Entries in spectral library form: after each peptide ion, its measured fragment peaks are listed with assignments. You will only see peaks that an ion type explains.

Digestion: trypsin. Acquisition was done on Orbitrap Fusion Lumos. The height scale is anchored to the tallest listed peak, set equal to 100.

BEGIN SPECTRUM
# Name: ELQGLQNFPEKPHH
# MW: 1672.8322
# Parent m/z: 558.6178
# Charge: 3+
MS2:
101.0708 (27) imm. Q
102.0547 (5) a1
110.0711 (18) imm. H
120.0806 (15) imm. F
143.1177 (6) int GL-CO
156.0766 (43) y1
171.1126 (4) int GL
186.0867 (4) int QG
215.1388 (41) a2
225.1227 (17) b2-H2O
227.1020 (7) int PE
235.1186 (12) int PH
242.1497 (10) int LQ
243.1084 (8) int QN
275.1250 (5) y2-H2O
293.1363 (5) y2
299.1709 (11) int LQG
353.1811 (21) b3-H2O
355.1950 (15) int PEK
390.1871 (40) y3
410.2038 (19) b4-H2O
503.2543 (5) y8(2+)
518.2839 (8) y4
589.3113 (12) int PEKPH
647.3221 (4) y5
716.3596 (3) y12(2+)
744.3770 (100) y6
891.4451 (27) y7
988.4666 (4) y8-NH3
1005.4828 (17) y8
1115.5243 (24) y9-H2O
1133.5458 (9) y9
1303.6478 (26) y11
1413.6967 (26) y12-H2O
END SPECTRUM
Certainty: very high, 99%